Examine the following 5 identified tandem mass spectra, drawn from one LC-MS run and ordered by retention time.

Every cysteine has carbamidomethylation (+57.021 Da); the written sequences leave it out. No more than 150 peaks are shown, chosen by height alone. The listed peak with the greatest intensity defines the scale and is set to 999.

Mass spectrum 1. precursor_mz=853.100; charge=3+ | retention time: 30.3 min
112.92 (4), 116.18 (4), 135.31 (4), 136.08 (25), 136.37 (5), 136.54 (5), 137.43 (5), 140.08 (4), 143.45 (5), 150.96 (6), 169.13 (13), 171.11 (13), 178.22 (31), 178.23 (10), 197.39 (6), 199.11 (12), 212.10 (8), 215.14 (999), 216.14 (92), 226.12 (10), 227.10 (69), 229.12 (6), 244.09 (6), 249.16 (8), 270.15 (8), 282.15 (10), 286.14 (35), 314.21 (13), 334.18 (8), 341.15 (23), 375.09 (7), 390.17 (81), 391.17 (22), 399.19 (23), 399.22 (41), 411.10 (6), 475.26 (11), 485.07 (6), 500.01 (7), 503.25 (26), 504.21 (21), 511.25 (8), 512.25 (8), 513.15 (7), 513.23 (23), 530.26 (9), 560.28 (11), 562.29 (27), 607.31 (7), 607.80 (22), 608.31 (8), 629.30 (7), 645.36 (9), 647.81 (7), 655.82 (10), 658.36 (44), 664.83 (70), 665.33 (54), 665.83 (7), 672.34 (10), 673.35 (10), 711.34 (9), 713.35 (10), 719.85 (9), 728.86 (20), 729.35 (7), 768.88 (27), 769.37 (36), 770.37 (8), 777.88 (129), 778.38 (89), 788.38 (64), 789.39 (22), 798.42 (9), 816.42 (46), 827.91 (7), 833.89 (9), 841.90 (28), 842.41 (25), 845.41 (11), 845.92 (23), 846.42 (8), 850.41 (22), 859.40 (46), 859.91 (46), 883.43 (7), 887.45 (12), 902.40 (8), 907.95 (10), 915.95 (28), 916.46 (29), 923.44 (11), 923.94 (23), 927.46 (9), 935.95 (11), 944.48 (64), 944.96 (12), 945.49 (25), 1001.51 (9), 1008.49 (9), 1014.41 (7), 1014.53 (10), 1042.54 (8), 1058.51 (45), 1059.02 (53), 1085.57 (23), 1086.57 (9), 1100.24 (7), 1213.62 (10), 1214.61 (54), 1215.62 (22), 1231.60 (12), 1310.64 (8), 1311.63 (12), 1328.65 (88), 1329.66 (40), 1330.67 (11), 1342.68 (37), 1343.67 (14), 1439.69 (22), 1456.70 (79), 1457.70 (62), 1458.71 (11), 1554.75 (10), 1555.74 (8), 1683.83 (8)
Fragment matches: 215.14 is y2; 314.21 is y3; 226.12 is b3; 511.25 is b6; 944.48 is b10; 1213.62 is b13; 607.31 is b13^2; 1456.70 is b15; 728.86 is b15^2; 841.90 is b17^2; 923.44 is b18^2; 1008.49 is b20^2; 927.46 is b10-17; 1439.69 is b15-17; 719.85 is b15-18^2; 768.88 is b16-17^2; 171.11 is LG internal; 199.11 is TP internal; 212.10 is NP internal; 227.10 is PE internal; 229.12 is LD internal; 244.09 is EN internal; 270.15 is PTA internal; 282.15 is PPS internal; 286.14 is PST internal; 334.18 is YLG internal; 341.15 is ENP internal; 390.17 is PEY internal; 399.19 is PTAE internal; 399.22 is LGLD internal; 503.25 is PEYL internal; 504.21 is NPEY internal; 513.23 is PTAEN internal; 530.26 is PPSTF internal; 658.36 is PPSTFK internal; 673.35 is PEYLGL internal; 136.08 is immonium Y; 216.14 is y2 iso1; 391.17 is PEY internal iso1; 729.35 is b15^2 iso1; 769.37 is b16-17^2 iso1; 842.41 is b17^2 iso1; 923.94 is b18^2 iso1; 945.49 is b10 iso1; 1457.70 is b15 iso1; 1458.71 is b15 iso2
Candidate: GAPPSTFKGTPTAENPEYLGLDVPV, good
Theoretical neutral mass: 2556.2748 Da
Protein's organism: Homo sapiens

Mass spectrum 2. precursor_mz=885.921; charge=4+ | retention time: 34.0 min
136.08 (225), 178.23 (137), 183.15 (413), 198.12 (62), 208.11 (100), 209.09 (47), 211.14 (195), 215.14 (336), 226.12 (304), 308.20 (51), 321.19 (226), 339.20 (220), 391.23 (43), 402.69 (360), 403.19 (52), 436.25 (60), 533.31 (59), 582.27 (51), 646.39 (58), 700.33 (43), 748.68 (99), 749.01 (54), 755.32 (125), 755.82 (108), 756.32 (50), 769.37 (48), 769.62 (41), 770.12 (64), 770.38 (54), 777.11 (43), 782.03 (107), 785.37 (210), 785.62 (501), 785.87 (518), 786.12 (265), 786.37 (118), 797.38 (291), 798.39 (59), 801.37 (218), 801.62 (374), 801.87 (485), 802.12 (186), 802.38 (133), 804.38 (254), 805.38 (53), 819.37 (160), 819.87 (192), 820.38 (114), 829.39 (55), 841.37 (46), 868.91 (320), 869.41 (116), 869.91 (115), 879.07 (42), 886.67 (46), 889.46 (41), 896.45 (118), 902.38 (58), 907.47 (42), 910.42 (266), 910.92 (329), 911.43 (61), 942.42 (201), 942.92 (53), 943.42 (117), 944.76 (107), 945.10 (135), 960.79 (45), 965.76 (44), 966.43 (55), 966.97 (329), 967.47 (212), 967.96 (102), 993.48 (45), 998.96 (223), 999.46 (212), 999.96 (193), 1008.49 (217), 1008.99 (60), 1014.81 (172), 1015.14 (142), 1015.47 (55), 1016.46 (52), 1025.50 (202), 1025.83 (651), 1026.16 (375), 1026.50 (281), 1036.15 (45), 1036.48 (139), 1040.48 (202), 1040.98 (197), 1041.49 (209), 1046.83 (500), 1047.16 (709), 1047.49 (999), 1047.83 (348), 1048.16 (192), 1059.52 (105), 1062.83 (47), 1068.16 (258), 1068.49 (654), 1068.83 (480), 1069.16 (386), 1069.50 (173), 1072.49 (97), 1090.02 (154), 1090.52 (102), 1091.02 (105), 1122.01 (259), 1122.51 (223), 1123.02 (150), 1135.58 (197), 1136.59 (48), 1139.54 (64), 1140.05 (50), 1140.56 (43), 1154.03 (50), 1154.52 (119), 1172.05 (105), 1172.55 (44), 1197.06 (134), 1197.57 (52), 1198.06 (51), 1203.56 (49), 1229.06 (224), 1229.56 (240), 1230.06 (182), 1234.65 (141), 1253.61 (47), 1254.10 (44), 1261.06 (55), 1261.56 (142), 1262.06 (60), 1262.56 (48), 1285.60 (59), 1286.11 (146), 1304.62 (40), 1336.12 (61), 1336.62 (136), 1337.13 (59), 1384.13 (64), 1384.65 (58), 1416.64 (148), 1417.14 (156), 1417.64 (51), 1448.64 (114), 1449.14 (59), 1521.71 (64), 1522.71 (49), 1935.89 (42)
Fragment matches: 804.38 is y6; 402.69 is y6^2; 582.27 is y9^2; 755.32 is y11^2; 819.37 is y12^2; 868.91 is y13^2; 942.42 is y14^2; 998.96 is y15^2; 1072.49 is y16^2; 1154.03 is y17^2; 1203.56 is y18^2; 1261.06 is y19^2; 965.76 is y22^3; 1068.16 is y25^3; 801.37 is y25^4; 211.14 is b2; 339.20 is b3; 436.25 is b4; 533.31 is b5; 646.39 is b6; 907.47 is b8; 1135.58 is b10; 1234.65 is b11; 700.33 is y5-17; 902.38 is y7-17; 910.42 is y14-64^2; 966.97 is y15-64^2; 1040.48 is y16-64^2; 1122.01 is y17-64^2; 1229.06 is y19-64^2; 321.19 is b3-18; 889.46 is b8-18; 183.15 is a2; 308.20 is PPI internal; 136.08 is immonium Y; 403.19 is y6^2 iso1; 755.82 is y11^2 iso1; 756.32 is y11^2 iso2; 801.62 is y25^4 iso1; 801.87 is y25^4 iso2; 802.12 is y25^4 iso3; 819.87 is y12^2 iso1; 820.38 is y12^2 iso2; 869.41 is y13^2 iso1; 869.91 is y13^2 iso2; 910.92 is y14-64^2 iso1; 911.43 is y14-64^2 iso2; 942.92 is y14^2 iso1; 943.42 is y14^2 iso2; 967.47 is y15-64^2 iso1; 967.96 is y15-64^2 iso2; 999.46 is y15^2 iso1; 999.96 is y15^2 iso2; 1040.98 is y16-64^2 iso1; 1041.49 is y16-64^2 iso2; 1068.49 is y25^3 iso1; 1068.83 is y25^3 iso2; 1069.16 is y25^3 iso3; 1122.51 is y17-64^2 iso1; 1123.02 is y17-64^2 iso2; 1136.59 is b10 iso1; 1154.52 is y17^2 iso1; 1229.56 is y19-64^2 iso1; 1230.06 is y19-64^2 iso2; 1261.56 is y19^2 iso1; 1262.06 is y19^2 iso2; 1262.56 is y19^2 iso3
Candidate: LPQPPICTIDVYM(ox)IM(ox)VKCWMIDSECRPR, firm
Theoretical neutral mass: 3539.6566 Da
Protein's organism: Homo sapiens

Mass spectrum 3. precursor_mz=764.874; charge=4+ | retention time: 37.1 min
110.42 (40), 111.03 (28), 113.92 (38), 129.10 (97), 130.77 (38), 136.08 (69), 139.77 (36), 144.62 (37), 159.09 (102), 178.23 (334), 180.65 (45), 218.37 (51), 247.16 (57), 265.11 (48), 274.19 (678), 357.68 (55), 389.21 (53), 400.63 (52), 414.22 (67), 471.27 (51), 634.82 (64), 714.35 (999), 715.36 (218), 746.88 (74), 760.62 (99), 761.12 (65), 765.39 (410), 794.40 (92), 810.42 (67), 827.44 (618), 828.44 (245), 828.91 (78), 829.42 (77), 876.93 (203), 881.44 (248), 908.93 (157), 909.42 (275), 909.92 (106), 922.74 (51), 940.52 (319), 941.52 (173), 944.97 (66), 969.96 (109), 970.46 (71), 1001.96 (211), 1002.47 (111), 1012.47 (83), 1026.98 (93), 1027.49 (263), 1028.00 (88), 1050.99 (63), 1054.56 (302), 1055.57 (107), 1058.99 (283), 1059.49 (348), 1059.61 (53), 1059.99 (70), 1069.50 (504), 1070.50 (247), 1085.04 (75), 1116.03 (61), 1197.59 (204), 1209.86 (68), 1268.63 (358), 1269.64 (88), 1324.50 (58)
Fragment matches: 274.19 is y2; 389.21 is y3; 794.40 is y6; 881.44 is y7; 1012.47 is y8; 1069.50 is y9; 1197.59 is y10; 1268.63 is y11; 634.82 is y11^2; 828.91 is y14^2; 908.93 is y15^2; 1001.96 is y16^2; 1058.99 is y17^2; 471.27 is b5; 714.35 is b7; 357.68 is b7^2; 827.44 is b8; 414.22 is b8^2; 940.52 is b9; 1054.56 is b10; 746.88 is y13-17^2; 876.93 is y15-64^2; 969.96 is y16-64^2; 1026.98 is y17-64^2; 810.42 is b8-17; 760.62 is precursor-17^4; 136.08 is immonium Y; 159.09 is immonium W; 715.36 is b7 iso1; 828.44 is b8 iso1; 829.42 is y14^2 iso1; 1002.47 is y16^2 iso1; 1055.57 is b10 iso1; 1059.49 is y17^2 iso1; 1059.99 is y17^2 iso2; 1070.50 is y9 iso1; 1269.64 is y11 iso1
Candidate: GRLGSQDLLNWCM(ox)QIAKGMSYLEDVR, firm
Theoretical neutral mass: 3055.4678 Da
Protein's organism: Homo sapiens

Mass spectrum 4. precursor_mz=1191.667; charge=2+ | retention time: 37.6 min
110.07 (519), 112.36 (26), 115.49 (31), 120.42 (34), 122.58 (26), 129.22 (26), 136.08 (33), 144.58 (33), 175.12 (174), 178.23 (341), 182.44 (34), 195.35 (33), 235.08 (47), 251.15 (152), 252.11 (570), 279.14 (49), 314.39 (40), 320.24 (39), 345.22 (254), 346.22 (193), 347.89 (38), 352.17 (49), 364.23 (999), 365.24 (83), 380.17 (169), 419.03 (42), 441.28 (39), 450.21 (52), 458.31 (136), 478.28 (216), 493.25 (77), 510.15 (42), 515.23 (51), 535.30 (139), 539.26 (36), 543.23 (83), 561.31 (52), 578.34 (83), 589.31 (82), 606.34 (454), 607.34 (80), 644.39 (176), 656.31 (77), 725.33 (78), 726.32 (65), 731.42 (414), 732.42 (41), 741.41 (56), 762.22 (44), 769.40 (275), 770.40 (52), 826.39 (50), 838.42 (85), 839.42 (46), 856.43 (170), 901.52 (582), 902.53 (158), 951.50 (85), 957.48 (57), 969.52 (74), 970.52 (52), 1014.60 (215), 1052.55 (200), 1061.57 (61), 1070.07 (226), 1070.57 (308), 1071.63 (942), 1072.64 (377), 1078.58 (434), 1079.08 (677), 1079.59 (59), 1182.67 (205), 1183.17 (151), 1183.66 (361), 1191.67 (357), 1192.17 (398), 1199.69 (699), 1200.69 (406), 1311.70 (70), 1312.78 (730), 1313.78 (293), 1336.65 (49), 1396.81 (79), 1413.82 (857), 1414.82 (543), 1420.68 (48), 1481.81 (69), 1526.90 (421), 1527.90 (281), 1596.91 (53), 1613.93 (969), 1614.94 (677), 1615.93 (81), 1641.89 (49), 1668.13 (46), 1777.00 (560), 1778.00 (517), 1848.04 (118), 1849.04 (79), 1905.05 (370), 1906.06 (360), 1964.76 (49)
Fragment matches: 175.12 is y1; 345.22 is y3; 458.31 is y4; 644.39 is y5; 731.42 is y6; 901.52 is y8; 1014.60 is y9; 1071.63 is y10; 1199.69 is y11; 1312.78 is y12; 1413.82 is y13; 1526.90 is y14; 1613.93 is y15; 1777.00 is y16; 1848.04 is y17; 1905.05 is y18; 1078.58 is y20^2; 364.23 is b3; 478.28 is b4; 535.30 is b5; 606.34 is b6; 769.40 is b7; 856.43 is b8; 969.52 is b9; 1311.70 is b12; 1481.81 is b14; 741.41 is b14^2; 441.28 is y4-17; 1596.91 is y15-17; 1070.07 is y20-17^2; 346.22 is b3-18; 589.31 is b6-17; 838.42 is b8-18; 951.50 is b9-18; 1052.55 is b10-18; 578.34 is a6; 1182.67 is precursor-18^2; 1191.67 is precursor^2; 251.15 is LH internal; 252.11 is HN internal; 380.17 is HNGA internal; 110.07 is immonium H; 136.08 is immonium Y; 365.24 is b3 iso1; 607.34 is b6 iso1; 732.42 is y6 iso1; 770.40 is b7 iso1; 839.42 is b8-18 iso1; 902.53 is y8 iso1; 970.52 is b9 iso1; 1070.57 is y20-17^2 iso1; 1072.64 is y10 iso1; 1079.08 is y20^2 iso1; 1079.59 is y20^2 iso2; 1183.17 is precursor-18^2 iso1; 1192.17 is precursor^2 iso1; 1200.69 is y11 iso1; 1313.78 is y12 iso1; 1414.82 is y13 iso1; 1527.90 is y14 iso1; 1614.94 is y15 iso1; 1615.93 is y15 iso2; 1778.00 is y16 iso1; 1849.04 is y17 iso1; 1906.06 is y18 iso1
Candidate: ILHNGAYSLTLQGLGISWLGLR, firm
Theoretical neutral mass: 2381.3219 Da
Protein's organism: Homo sapiens

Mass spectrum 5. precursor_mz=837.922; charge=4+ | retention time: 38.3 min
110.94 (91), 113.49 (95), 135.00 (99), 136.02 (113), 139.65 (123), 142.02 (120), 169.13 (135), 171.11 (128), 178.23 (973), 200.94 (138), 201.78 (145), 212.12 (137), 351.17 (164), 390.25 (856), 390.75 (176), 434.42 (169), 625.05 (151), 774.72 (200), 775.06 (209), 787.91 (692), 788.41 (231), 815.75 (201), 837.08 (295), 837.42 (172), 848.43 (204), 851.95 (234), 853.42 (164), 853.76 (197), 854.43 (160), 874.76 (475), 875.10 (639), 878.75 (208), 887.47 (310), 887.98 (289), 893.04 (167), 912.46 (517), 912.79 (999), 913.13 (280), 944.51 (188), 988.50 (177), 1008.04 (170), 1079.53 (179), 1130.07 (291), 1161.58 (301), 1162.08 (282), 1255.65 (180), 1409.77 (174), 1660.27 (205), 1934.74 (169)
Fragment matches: 390.25 is y6^2; 787.91 is y13^2; 851.95 is y14^2; 887.47 is y15^2; 1008.04 is y17^2; 1161.58 is y19^2; 774.72 is y19^3; 874.76 is y21^3; 912.46 is y22^3; 988.50 is y24^3; 171.11 is b2; 390.75 is y6^2 iso1; 775.06 is y19^3 iso1; 788.41 is y13^2 iso1; 875.10 is y21^3 iso1; 887.98 is y15^2 iso1; 912.79 is y22^3 iso1; 913.13 is y22^3 iso2; 1162.08 is y19^2 iso1
Candidate: LGSQDLLNWCM(ox)QIAKGMSYLEDVRLVHR, good
Theoretical neutral mass: 3347.6577 Da
Protein's organism: Homo sapiens

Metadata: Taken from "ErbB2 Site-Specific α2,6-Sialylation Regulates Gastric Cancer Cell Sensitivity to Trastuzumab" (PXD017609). The sample was sourced from Homo sapiens. Peptides were produced with trypsin as the protease. These are HCD spectra acquired on Orbitrap Fusion.